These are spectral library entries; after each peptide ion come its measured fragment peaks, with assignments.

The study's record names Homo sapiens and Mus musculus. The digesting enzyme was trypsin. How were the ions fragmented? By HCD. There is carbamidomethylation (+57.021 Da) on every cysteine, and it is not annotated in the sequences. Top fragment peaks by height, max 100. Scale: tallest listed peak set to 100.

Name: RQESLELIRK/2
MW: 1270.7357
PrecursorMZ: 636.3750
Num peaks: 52
110.07 2
112.09 3 imm(R-NH3)
115.09 3
129.10 4 y1-H2O
130.09 2 y1-NH3
140.08 2
147.11 2 y1
157.11 7
175.12 7
215.14 2
226.12 1
240.15 1
253.16 1
286.19 4 y2-NH3
303.21 1 y2
310.18 1
328.22 1
386.21 1 a3
399.27 1 y3-NH3
401.29 3
414.21 3 b3
521.21 4
529.38 4 y4
549.32 2 y9-H2O²⁺
554.81 2 b9-NH3²⁺
563.32 9 b9²⁺
563.82 21
572.33 100
606.85 2
614.32 1 b5
618.85 1
619.36 3
619.85 3
627.37 5 prec-H2O²⁺
627.86 28 prec-NH3²⁺
715.37 2 a6
726.34 3 b6-NH3
730.44 2
743.37 11 b6
828.45 1 a7
839.43 2
856.45 6 b7
858.54 4 y7
859.49 1
941.55 3 a8
942.54 1
969.54 5 b8
986.57 1
987.56 4
1084.61 3
1115.64 4 y9
1212.68 2
P(correct): 99%

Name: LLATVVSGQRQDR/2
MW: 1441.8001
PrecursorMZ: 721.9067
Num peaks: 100
101.07 2 imm(Q)
110.07 4
112.09 11 imm(R-NH3)
120.08 3
129.10 8
130.09 3
136.08 8
147.11 8
158.09 2 y1-NH3
171.11 7
173.09 8 int AT
173.13 2
175.10 2
175.12 100 y1
181.10 2
185.09 2
187.11 3 int VS
193.10 47
199.11 4
199.18 45 a2
227.18 51 b2
243.13 2
244.13 2 int VSG
248.10 4
249.16 10
254.15 9
261.16 3
264.13 6
268.17 3 int LAT-H2O
273.12 2 y2-NH3
286.18 3 int LAT
290.15 3 y2
291.10 2
298.21 15 b3
308.13 12
336.12 17
381.25 16 b4-H2O
385.25 2 int LATV
399.26 12 b4
418.21 7 y3
423.71 4 y7²⁺
455.74 3
470.34 3 a5
473.25 3 y8²⁺
480.32 15 b5-H2O
484.30 2
498.33 4 b5
506.27 3
522.78 3 y9²⁺
545.78 3
548.34 3
548.84 3
553.31 8
554.79 46
573.31 3 y10²⁺
573.81 8
587.81 2
608.83 15 y11²⁺
665.36 8 y12²⁺
668.34 7
693.38 3
693.88 3
694.42 11
695.34 3
698.87 11
699.37 11
699.89 14
704.39 10
712.90 39 prec-H2O²⁺
742.36 14 y6-NH3
771.37 3
786.39 3
797.38 15
798.37 2
829.39 32 y7-NH3
846.42 7 y7
870.45 3
910.46 11
927.47 4 y8-H2O
928.46 38 y8-NH3
929.47 12
945.50 4 y8
980.46 7
1011.51 9
1025.61 2 b10
1027.53 15 y9-NH3
1036.93 2
1042.53 7
1085.56 2
1091.57 3
1108.57 48
1128.59 11 y10-NH3
1181.56 2
1182.55 2
1199.61 21 y11-NH3
1216.63 4 y11
1223.57 4
1268.70 52 b12
1286.72 12
1312.71 2 y12-NH3
P(correct): 99%

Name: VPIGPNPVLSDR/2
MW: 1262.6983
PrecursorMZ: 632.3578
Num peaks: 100
101.07 4
106.05 2
106.06 5
106.17 2
110.07 3
115.09 2
116.07 2
118.62 2
120.08 7
126.06 2
127.09 4 int GP-CO
129.07 2
129.10 9
130.09 3
133.04 2
136.08 7
143.12 3
147.11 5
155.08 3 int GP
157.10 2
158.09 2 y1-NH3
159.09 3
169.13 33 a2
175.12 23 y1
183.15 45 int PI-CO
186.09 3
197.13 54 b2
200.14 3
201.12 2 int LS
204.13 2
211.14 18 int PI
212.10 8 int PN
226.12 2
228.13 16
244.17 2
247.13 3
250.12 4
254.16 3
268.17 15 int PIG
269.12 4 int GPN
278.11 2
290.15 2 y2
292.20 4 b3-H2O
296.20 2
310.21 7 b3
339.24 4 a4
343.70 4 y6²⁺
367.23 15 b4
377.18 8 y3
434.24 4
449.25 8 y8²⁺
460.25 2
462.24 4
462.75 3
469.24 2 y9-NH3²⁺
473.25 2
477.75 9 y9²⁺
490.26 8 y4
534.30 5 y10²⁺
539.29 6
561.30 2 b6-NH3
574.32 2
578.33 6 b6
582.82 65 y11²⁺
585.28 2
589.34 3 y5
603.84 2
604.34 3
612.34 2
613.34 3
623.35 2 prec-H2O²⁺
634.34 2
661.36 2
669.35 2 y6-NH3
686.38 46 y6
709.38 4
709.87 4
717.38 3
717.88 10
718.38 24
727.38 2
728.37 4
730.40 2
766.91 2
783.39 2 y7-NH3
800.43 7 y7
809.45 4
823.45 4
858.46 2
862.45 2
897.48 38 y8
923.51 7
924.49 10
937.49 3
954.50 100 y9
987.52 2
990.53 2
1050.56 2 y10-NH3
1067.59 39 y10
1164.64 7 y11
P(correct): 99%

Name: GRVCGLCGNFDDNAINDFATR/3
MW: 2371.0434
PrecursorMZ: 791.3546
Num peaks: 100
102.06 6
110.07 29
120.08 100 imm(F)
129.10 44
130.07 8
130.09 16
133.04 16 imm(C(cam))
136.08 70
147.11 23
157.10 7
157.13 17
158.09 5 y1-NH3
159.08 4
159.09 7
167.08 5
169.13 17
175.12 30 y1
183.11 6
185.13 27
186.09 5
197.13 6
199.11 5
201.11 6
201.12 6
207.11 6
213.09 5
215.14 14
216.10 4
217.13 5
228.14 6
230.08 5
233.16 8
242.15 4
243.13 5
249.12 4
251.10 8
259.09 7
276.16 4 y2
310.14 4
314.17 8
342.13 4
346.18 5
347.20 7 y3
371.15 8
371.20 4
439.19 4
459.27 19
470.26 6
494.27 25 y4
540.29 13
547.29 5
561.25 6 b10²⁺
581.23 6
587.28 5
588.31 17
609.29 6 y5
611.32 14
618.33 5
640.41 15
643.34 29 b6
659.35 5
670.33 6
671.82 32
672.33 37
674.34 24
675.33 6
683.35 5
684.34 5
689.38 6
723.34 52 y6
734.34 6
768.82 8 b14²⁺
773.38 14
803.37 12 b7
811.44 7
833.43 8
836.43 51 y7
860.39 13 b8
871.39 6
879.40 13
888.42 34
904.46 6
905.45 5
907.46 15 y8
974.43 17 b9
1010.56 16
1011.57 16
1018.43 6
1021.50 6 y9
1022.50 6
1044.50 8
1051.48 8
1081.60 6
1082.61 6
1093.50 5
1138.50 5
1236.53 6 b11
1246.57 5
1252.57 7
1351.55 5 b12
P(correct): 99%

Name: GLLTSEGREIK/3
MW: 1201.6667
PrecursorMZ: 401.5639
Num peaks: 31
103.04 10
107.28 8
110.07 9
129.10 81 y1-H2O
130.09 47 y1-NH3
132.10 8
143.12 100 a2
147.11 44 y1
153.65 7
170.95 8
171.11 17 b2
187.14 61 int LT-CO
201.12 14
215.14 31 int LT
244.54 8
253.92 8
260.20 14 y2
315.27 8
319.17 11
356.10 9
368.64 9
460.25 15 y8²⁺
516.78 11 y9²⁺
543.73 9
593.92 8
602.36 9 y5
643.30 11
734.24 11
756.38 10
773.39 10
818.43 37 y7
P(correct): 99%